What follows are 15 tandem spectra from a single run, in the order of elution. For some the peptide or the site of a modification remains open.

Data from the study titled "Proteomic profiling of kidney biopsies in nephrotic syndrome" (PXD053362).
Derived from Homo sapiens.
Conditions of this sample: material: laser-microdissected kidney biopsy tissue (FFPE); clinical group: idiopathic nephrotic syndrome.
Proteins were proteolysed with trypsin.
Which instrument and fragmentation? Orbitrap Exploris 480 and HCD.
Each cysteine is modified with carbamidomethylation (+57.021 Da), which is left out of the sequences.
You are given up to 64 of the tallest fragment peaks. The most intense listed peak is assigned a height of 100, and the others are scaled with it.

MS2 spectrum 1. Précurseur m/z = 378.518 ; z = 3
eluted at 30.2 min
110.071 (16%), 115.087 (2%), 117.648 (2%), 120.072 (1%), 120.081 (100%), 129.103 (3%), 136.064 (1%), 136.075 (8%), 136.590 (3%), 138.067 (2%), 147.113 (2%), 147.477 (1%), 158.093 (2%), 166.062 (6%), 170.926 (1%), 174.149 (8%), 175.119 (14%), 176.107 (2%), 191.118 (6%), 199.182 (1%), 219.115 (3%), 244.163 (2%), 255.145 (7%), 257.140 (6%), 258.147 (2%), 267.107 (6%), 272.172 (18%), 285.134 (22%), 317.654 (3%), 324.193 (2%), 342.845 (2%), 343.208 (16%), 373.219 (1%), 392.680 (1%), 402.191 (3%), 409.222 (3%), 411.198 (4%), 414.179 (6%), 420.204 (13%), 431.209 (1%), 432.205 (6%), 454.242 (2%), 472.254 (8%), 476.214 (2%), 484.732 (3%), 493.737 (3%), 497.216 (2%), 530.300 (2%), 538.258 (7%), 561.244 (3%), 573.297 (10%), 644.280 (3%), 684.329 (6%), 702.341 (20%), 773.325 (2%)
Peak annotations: y1 +R at 175.119, y2 +P at 272.172, y2(2+) at 136.590, y3 +A at 343.208, y4 +E at 472.254, y5 +T at 573.297, y6 +E at 702.341, y7(2+) +H at 420.204, y8(2+) +F at 493.737, b3 +FFH at 432.205, b4 +E at 561.244, y1-NH3 at 158.093, y2-NH3 at 255.145, y4-H2O at 454.242, y6-H2O at 684.329, y7-H2O(2+) at 411.198, y8-H2O(2+) at 484.732, b5-H2O at 644.280, b6-H2O at 773.325, int. FH-CO at 257.140, int. HE at 267.107, int. FH at 285.134, int. FHE at 414.179, Imm-H at 110.071, Imm-F at 120.081
Peptide: FFHETEAPR (confident)
Chemical formula: C52H72N14O15
Theoretical neutral mass: 1132.5302 Da
Backbone bonds with an ion: 8 of 8
Protein's organism: Homo sapiens
Order taken from the database: none

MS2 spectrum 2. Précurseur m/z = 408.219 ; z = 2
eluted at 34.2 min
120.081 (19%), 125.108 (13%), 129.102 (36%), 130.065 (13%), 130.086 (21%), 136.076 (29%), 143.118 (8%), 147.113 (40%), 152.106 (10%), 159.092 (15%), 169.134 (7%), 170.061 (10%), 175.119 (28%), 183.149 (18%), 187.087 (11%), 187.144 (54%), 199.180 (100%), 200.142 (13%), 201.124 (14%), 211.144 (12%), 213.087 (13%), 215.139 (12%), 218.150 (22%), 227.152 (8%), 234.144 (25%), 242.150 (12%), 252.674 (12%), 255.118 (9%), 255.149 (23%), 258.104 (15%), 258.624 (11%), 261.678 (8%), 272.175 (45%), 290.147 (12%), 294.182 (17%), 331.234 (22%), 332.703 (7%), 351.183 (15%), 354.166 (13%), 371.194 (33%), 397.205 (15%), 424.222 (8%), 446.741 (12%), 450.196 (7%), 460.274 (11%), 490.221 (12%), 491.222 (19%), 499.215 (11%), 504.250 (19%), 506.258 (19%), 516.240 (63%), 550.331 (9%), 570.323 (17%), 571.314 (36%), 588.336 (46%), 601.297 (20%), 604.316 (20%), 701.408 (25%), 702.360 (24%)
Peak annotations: y1 +K at 147.113, y2 +S at 234.144, y3 +Y at 397.205, y5 +GF at 601.297, b2 +LT at 215.139, y1-H2O at 129.102, y1-NH3 at 130.086, a2 at 187.144, Imm-F at 120.081, Imm-Y at 136.076
Peptide: LTGFYSK (leaning)

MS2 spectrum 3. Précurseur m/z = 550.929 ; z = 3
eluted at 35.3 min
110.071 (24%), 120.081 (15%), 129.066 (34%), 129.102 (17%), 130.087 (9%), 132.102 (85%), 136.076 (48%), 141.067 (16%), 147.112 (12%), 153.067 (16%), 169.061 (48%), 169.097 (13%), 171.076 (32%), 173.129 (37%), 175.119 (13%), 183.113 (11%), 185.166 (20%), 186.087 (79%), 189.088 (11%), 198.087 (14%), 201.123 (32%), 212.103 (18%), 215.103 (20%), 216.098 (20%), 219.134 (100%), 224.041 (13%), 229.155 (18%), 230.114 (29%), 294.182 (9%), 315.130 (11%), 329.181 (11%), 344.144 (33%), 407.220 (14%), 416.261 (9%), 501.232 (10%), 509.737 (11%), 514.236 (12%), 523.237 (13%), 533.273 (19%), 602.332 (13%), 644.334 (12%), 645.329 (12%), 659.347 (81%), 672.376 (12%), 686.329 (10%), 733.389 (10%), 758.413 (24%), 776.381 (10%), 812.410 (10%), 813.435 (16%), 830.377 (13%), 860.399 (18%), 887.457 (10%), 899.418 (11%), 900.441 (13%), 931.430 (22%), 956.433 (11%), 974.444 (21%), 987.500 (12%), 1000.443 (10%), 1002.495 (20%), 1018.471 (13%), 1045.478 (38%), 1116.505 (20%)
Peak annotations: y1 +L at 132.102, y2 +S at 219.134, b2 +GQ at 186.087, b6 at 686.329, b8 +GS at 830.377, b10 +SG at 974.444, b11 +A at 1045.478, b11(2+) at 523.237, b12 +A at 1116.505, y2-H2O at 201.123, y3-H2O at 329.181, b2-NH3 at 169.061, b10-H2O at 956.433, b11-H2O(2+) at 514.236, int. GA at 129.066, int. ST-H2O at 171.076, int. ST at 189.088, int. QS-H2O at 198.087, int. TQ-H2O at 212.103, int. QS at 216.098, int. TQ at 230.114, Imm-H at 110.071, Imm-Y at 136.076
Peptide: GQYVHTGSSGAASTQSL (confident)
Chemical formula: C68H107N21O27
Theoretical neutral mass: 1649.7645 Da
Backbone bonds with an ion: 8 of 16
Protein's organism: Homo sapiens
Order taken from the database: G1-Q2, Y3-T6, G7-S8, S9-G10, S13-Q15

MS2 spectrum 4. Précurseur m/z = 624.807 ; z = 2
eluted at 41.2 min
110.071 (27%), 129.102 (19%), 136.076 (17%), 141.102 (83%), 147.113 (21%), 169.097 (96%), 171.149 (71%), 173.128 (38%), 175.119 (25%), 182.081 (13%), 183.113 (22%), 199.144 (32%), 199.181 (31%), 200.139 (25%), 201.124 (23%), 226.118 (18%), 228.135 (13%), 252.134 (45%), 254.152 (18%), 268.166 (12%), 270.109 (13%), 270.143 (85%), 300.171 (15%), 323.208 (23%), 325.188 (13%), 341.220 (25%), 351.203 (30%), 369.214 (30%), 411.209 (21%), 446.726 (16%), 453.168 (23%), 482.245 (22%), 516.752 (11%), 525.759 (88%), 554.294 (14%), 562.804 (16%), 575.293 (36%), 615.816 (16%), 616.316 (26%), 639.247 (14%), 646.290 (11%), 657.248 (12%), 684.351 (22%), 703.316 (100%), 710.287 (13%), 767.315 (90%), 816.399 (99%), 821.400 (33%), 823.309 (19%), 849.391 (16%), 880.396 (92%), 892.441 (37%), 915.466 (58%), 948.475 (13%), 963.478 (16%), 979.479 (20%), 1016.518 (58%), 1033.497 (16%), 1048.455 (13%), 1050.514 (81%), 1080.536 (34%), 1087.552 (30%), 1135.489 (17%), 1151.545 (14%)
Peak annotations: y1 +R at 175.119, y5 at 639.247, y6 +A at 710.287, y7 +G at 767.315, y8 +L at 880.396, y9 +V at 979.479, y10 +T at 1080.536, y11 +A at 1151.545, b2 +PA at 169.097, b3 +T at 270.143, b4 +V at 369.214, y7-CH4SO at 703.316, y8-CH4SO at 816.399, y9-CH4SO at 915.466, y10-CH4SO at 1016.518, y11-CH4SO at 1087.552, b3-H2O at 252.134, b4-H2O at 351.203, a2 at 141.102, a4 at 341.220
Peptide: PATVLGAMEM[+15.9949]GR (leaning); or PATVLGAM[+15.9949]EMGR (doubtful)

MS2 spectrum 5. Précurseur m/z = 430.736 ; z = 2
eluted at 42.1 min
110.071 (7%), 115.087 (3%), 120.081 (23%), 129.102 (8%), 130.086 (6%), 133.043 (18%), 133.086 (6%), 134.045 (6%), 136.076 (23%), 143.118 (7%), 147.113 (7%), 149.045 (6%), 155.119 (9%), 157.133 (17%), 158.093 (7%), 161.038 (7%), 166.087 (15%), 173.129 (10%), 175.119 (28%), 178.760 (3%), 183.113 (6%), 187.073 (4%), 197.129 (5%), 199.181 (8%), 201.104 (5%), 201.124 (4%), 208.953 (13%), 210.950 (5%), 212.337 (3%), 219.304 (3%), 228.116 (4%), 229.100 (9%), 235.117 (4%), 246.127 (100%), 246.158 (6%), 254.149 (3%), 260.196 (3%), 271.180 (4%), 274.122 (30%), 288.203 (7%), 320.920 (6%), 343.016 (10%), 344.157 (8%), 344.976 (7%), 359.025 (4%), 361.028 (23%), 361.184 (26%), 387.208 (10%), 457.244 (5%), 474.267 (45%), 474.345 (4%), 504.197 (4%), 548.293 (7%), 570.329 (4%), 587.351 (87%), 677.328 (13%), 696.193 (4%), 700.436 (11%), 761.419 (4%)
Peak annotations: y1 +R at 175.119, y3 +GE at 361.184, y4 +L at 474.267, y5 +L at 587.351, y6 +L at 700.436, b2 +CL at 274.122, b3 +L at 387.208, y1-NH3 at 158.093, y3-NH3 at 344.157, y4-NH3 at 457.244, y5-NH3 at 570.329, a1 at 133.043, a2 at 246.127, int. GE at 187.073
Peptide: CLLLGER (confident)
Chemical formula: C36H65N11O11S
Theoretical neutral mass: 859.4586 Da
Backbone bonds with an ion: 5 of 6
Protein's organism: Homo sapiens
Order taken from the database: G5-E6

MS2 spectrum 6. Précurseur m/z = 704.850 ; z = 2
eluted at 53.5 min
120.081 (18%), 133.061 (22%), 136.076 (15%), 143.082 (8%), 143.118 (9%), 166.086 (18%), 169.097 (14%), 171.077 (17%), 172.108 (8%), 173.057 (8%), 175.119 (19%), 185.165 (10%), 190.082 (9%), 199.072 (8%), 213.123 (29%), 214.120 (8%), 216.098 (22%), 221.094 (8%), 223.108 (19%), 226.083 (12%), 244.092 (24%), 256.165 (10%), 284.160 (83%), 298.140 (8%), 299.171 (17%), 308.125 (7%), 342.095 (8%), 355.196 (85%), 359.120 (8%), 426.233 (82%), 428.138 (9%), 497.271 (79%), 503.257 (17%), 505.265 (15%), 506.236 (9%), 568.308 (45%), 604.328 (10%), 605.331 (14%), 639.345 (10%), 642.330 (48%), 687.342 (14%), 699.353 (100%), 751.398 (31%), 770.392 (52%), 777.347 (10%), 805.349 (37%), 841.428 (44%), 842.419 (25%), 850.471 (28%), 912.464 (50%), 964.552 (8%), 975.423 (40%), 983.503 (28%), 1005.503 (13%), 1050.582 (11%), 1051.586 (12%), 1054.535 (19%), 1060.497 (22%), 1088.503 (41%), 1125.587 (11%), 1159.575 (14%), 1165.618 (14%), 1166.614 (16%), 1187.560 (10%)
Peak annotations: none
Peptide: unknown

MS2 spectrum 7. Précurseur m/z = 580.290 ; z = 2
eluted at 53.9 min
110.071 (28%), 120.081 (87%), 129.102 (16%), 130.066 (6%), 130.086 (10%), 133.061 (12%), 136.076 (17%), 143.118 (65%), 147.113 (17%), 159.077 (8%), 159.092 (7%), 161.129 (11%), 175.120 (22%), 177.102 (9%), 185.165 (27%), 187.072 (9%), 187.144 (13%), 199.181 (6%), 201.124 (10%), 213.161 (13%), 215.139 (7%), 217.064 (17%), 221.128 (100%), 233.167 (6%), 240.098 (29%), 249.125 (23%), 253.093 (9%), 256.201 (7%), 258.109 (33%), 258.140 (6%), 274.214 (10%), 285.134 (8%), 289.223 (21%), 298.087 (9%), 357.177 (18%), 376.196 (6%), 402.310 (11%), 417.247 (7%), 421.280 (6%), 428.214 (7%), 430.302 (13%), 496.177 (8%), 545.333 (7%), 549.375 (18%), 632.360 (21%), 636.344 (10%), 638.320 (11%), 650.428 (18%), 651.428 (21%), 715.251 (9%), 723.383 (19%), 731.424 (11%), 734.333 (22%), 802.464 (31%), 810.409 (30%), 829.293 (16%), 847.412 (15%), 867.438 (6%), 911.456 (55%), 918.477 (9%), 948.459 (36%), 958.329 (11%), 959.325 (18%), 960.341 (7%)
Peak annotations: y1 +R at 175.120, y3 +NS at 376.196, y5 +FL at 636.344, y6 +S at 723.383, y7 +S at 810.409, y8 +T at 911.456, b2 +TF at 249.125, a2 at 221.128, Imm-F at 120.081
Peptide: TFTSSFLNSR (confident)
Chemical formula: C51H78N14O17
Theoretical neutral mass: 1158.5669 Da
Backbone bonds with an ion: 6 of 9
Protein's organism: Homo sapiens
Order taken from the database: T1-F2, F6-L7, N8-S9

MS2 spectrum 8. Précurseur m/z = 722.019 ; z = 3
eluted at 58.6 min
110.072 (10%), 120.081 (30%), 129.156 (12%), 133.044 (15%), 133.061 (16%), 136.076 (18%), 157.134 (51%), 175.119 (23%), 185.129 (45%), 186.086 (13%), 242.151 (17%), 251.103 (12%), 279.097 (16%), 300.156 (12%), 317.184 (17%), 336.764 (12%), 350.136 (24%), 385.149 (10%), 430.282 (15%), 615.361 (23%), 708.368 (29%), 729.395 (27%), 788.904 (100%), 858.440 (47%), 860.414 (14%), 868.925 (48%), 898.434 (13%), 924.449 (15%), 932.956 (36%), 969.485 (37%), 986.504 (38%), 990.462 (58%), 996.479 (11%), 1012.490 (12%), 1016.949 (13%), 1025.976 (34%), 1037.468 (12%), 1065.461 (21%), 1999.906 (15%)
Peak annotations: none
Peptide: unassigned

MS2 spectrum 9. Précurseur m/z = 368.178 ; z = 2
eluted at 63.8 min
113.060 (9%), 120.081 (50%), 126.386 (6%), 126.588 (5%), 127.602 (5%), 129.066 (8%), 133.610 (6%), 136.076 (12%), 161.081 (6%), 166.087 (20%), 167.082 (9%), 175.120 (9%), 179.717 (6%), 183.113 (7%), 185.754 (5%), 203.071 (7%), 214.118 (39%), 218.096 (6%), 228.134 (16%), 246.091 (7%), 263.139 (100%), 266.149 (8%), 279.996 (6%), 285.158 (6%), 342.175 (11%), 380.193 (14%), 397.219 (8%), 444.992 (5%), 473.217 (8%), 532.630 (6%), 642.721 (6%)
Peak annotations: y1 +F at 166.087, y2 +P at 263.139, b2 +GA at 129.066, b3 +V at 228.134, b4 +N at 342.175, b5 +M at 473.217, int. VN at 214.118, int. NM-CO at 218.096, int. NM at 246.091, Imm-F at 120.081
Peptide: GAVNMPF (fairly confident)
Chemical formula: C33H50N8O9S
Theoretical neutral mass: 734.3421 Da
Backbone bonds with an ion: 5 of 6
Protein's organism: Homo sapiens
Order taken from the database: G1-A2

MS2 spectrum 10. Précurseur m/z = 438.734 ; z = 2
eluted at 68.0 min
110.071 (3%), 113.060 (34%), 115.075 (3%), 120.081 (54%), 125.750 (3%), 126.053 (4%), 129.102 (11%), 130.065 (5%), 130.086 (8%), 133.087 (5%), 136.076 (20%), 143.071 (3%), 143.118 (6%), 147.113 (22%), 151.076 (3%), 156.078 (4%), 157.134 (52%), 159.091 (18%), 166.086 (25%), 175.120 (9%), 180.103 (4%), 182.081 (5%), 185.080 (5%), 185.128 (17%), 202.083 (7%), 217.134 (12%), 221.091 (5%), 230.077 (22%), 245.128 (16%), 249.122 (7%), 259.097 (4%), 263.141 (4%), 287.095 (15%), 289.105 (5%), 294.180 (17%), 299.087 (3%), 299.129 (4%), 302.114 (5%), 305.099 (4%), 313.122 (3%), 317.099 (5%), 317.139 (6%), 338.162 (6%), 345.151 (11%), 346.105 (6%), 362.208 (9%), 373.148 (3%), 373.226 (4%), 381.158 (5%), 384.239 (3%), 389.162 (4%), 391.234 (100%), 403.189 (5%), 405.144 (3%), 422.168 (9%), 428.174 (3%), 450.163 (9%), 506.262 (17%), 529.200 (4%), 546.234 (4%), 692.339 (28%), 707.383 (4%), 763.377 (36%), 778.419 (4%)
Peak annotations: y1 +K at 147.113, y2 +F at 294.180, y3 +P at 391.234, y4 +D at 506.262, y5 +W at 692.339, y6 +A at 763.377, b2 +LA at 185.128, y1-H2O at 129.102, y1-NH3 at 130.086, y3-H2O at 373.226, y5-NH3(2+) at 338.162, a2 at 157.134, int. PF-CO at 217.134, int. PF at 245.128, int. WD at 302.114, int. AWD at 373.148, int. WDPF at 546.234, Imm-F at 120.081, Imm-W at 159.091
Peptide: LAWDPFK (confident)
Chemical formula: C44H61N9O10
Theoretical neutral mass: 875.4541 Da
Backbone bonds with an ion: 6 of 6
Protein's organism: Homo sapiens
Order taken from the database: none

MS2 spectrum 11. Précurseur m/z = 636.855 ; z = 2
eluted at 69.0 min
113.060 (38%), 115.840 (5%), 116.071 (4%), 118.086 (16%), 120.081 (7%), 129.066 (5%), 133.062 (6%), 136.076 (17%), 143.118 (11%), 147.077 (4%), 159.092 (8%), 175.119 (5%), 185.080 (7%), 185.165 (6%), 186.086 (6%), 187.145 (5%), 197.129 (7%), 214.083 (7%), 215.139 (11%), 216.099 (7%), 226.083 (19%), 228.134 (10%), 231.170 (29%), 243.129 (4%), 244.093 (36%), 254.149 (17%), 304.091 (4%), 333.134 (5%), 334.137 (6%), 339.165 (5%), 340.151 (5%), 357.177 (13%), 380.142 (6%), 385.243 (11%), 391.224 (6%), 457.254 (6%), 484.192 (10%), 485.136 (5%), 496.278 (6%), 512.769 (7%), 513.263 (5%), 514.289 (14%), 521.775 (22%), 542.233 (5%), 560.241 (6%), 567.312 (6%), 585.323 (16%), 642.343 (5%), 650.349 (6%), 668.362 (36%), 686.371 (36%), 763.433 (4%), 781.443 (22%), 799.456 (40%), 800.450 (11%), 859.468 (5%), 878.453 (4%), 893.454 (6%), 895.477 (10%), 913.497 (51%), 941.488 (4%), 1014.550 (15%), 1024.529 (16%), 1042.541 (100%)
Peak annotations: y1 +V at 118.086, y2 +L at 231.170, b3 +EK[+14.0157]L at 385.243, b4 +E at 514.289, b5 +A at 585.323, b6 +T at 686.371, b7 +I at 799.456, b8 +N at 913.497, b8(2+) at 457.254, b9 +E at 1042.541, b9(2+) at 521.775, b2-H2O at 254.149, b4-H2O at 496.278, b5-H2O at 567.312, b6-H2O at 668.362, b7-H2O at 781.443, b7-H2O(2+) at 391.224, b9-H2O at 1024.529, b9-H2O(2+) at 512.769, b9-NH3(2+) at 513.263, a9 at 1014.550, int. TI-CO at 187.145, int. TI-H2O at 197.129, int. TI at 215.139, int. NE-CO at 216.099, int. NE-H2O at 226.083, int. IN at 228.134, int. NE at 244.093, int. INE-H2O at 339.165, int. INE at 357.177
Peptide: EK[+14.0157]LEATINELV (tentative); or E[+14.0157]KLEATINELV (doubtful)
Protein's organism: Homo sapiens

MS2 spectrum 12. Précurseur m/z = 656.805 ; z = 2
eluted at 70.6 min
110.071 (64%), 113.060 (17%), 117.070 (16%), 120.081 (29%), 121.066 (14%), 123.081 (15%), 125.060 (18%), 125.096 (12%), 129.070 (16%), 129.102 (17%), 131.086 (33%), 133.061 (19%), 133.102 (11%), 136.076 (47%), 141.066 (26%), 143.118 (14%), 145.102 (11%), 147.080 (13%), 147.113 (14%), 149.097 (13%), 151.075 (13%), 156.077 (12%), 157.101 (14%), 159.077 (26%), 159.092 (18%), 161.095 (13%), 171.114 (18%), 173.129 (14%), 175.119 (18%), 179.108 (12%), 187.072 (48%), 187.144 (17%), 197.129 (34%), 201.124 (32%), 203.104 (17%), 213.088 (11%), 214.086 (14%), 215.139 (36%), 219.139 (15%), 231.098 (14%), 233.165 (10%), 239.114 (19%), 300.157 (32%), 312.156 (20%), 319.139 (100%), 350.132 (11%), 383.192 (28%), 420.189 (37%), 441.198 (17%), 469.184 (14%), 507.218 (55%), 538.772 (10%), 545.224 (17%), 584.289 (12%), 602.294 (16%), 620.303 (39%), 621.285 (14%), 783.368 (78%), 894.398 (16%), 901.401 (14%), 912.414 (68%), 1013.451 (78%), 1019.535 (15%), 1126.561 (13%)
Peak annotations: y2 +HY at 319.139, y3 +T at 420.189, y4 +S at 507.218, y5 +L at 620.303, y6 +Y at 783.368, y7 +E at 912.414, y8 +T at 1013.451, y9 +L at 1126.561, y10(2+) +D at 621.285, b2 +AD at 187.072, b3 +L at 300.157, y5-H2O at 602.294, y7-H2O at 894.398, b4-H2O at 383.192, a2 at 159.077, int. LS-CO at 173.129, int. LT-CO at 187.144, int. LT-H2O at 197.129, int. LS at 201.124, int. TE-CO at 203.104, int. TE-H2O at 213.088, int. LT at 215.139, int. TE at 231.098, int. TH at 239.114, Imm-H at 110.071, Imm-Y at 136.076
Peptide: ADLTEYLSTHY (confident)
Chemical formula: C59H85N13O21
Theoretical neutral mass: 1311.5983 Da
Backbone bonds with an ion: 9 of 10
Protein's organism: Homo sapiens
Order taken from the database: H10-Y11

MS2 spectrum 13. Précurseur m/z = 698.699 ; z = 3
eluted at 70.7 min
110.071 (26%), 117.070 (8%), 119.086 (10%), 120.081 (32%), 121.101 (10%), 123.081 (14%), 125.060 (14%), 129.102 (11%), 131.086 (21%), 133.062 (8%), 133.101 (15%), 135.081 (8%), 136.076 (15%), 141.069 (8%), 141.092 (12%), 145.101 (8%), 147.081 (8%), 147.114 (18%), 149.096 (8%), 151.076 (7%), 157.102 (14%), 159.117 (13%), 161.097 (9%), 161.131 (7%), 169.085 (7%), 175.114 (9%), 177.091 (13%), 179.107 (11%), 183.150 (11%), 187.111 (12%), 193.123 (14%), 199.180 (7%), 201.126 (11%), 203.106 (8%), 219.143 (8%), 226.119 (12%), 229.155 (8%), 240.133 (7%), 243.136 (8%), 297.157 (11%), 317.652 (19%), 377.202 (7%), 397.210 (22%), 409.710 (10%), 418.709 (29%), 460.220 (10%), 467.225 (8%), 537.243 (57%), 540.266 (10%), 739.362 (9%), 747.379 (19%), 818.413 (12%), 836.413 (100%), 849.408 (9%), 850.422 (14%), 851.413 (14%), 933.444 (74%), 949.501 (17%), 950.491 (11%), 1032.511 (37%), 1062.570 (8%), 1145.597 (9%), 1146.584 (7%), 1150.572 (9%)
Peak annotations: y1 +K at 147.114, y3 +TE at 377.202, y4 +Y at 540.266, y7 +GAA at 739.362, y8 +P at 836.413, y8(2+) at 418.709, y9 +L at 949.501, y10 +I at 1062.570, b6 at 537.243, b7(2+) +P at 317.652, b8 +I at 747.379, b9 +A at 818.413, b9(2+) at 409.710, b10 +D at 933.444, b10(2+) at 467.225, b11 +V at 1032.511, b12 +I at 1145.597, y1-H2O at 129.102, int. GAP at 226.119, int. PGAA at 297.157, int. PIAD at 397.210, int. PGAAY at 460.220, Imm-H at 110.071, Imm-Y at 136.076
Peptide: HGDVGAPIADVILPGAAYTEK (confident)
Chemical formula: C94H148N24O30
Theoretical neutral mass: 2093.0793 Da
Backbone bonds with an ion: 12 of 20
Protein's organism: Homo sapiens
Order taken from the database: H1-A6, G15-A17, T19-E20

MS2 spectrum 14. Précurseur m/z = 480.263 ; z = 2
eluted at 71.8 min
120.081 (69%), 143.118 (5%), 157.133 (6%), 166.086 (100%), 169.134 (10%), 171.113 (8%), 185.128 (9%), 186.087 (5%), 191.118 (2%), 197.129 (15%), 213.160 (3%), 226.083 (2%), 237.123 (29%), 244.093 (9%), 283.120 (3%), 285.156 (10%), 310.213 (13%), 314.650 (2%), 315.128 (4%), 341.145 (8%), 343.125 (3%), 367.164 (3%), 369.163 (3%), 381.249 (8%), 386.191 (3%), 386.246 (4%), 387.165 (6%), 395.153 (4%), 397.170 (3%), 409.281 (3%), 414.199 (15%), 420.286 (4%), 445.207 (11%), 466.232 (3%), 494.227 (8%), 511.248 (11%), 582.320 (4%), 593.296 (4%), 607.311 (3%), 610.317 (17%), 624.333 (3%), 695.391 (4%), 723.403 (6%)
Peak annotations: y1 +F at 166.086, y2 +A at 237.123, b2 +VA at 171.113, b3 +N at 285.156, b4 +E at 414.199, b5 +P at 511.248, b6 +V at 610.317, b7 +L at 723.403, b4-NH3 at 397.170, b5-NH3 at 494.227, b6-NH3 at 593.296, a2 at 143.118, a6 at 582.320, int. LA-CO at 157.133, int. PV-CO at 169.134, int. LA at 185.128, int. AN at 186.087, int. PV at 197.129, int. VL at 213.160, int. NE-H2O at 226.083, int. NE at 244.093, int. PVL at 310.213, int. ANE at 315.128, int. NEP at 341.145, int. PVLA at 381.249, Imm-F at 120.081
Peptide: VANEPVLAF (confident)
Chemical formula: C45H70N10O13
Theoretical neutral mass: 958.5124 Da
Backbone bonds with an ion: 7 of 8
Protein's organism: Homo sapiens
Order taken from the database: V1-A2

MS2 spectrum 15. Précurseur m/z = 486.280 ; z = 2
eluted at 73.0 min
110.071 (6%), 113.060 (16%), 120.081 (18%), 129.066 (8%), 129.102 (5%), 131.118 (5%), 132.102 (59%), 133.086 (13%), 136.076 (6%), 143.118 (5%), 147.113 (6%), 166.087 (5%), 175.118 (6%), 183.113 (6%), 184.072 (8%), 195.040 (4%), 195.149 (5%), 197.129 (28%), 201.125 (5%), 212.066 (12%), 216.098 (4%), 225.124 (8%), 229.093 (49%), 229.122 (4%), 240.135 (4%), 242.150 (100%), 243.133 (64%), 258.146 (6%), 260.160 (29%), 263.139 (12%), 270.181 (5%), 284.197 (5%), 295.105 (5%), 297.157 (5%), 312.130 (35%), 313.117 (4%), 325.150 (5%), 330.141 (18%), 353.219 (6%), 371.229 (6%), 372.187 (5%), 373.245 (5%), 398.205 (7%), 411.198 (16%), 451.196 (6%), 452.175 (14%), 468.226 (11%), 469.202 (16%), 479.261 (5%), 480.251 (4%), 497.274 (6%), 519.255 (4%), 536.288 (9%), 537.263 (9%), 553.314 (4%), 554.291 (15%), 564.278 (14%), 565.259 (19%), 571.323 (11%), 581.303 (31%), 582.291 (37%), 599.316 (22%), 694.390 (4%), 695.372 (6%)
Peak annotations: y1 +L at 132.102, y2 +Q at 260.160, y3 +I at 373.245, b2 +NN at 229.093, b3 +T at 330.141, b6 +VGL at 599.316, y2-H2O at 242.150, y2-NH3 at 243.133, b2-NH3 at 212.066, b3-H2O at 312.130, b3-NH3 at 313.117, b4-H2O at 411.198, b5-NH3 at 469.202, b6-H2O at 581.303, b6-NH3 at 582.291, b7-H2O at 694.390, b7-NH3 at 695.372, a6 at 571.323, int. TV-H2O at 183.113, int. TV at 201.125, int. NT at 216.098, int. TVG-H2O at 240.135, int. TVG at 258.146, int. VGL at 270.181, int. GLI at 284.197, int. TVGL at 371.229, int. NTVG at 372.187
Peptide: NNTVGLIQL (confident)
Chemical formula: C42H74N12O14
Theoretical neutral mass: 970.5447 Da
Backbone bonds with an ion: 5 of 8
Protein's organism: Homo sapiens
Order taken from the database: V4-L6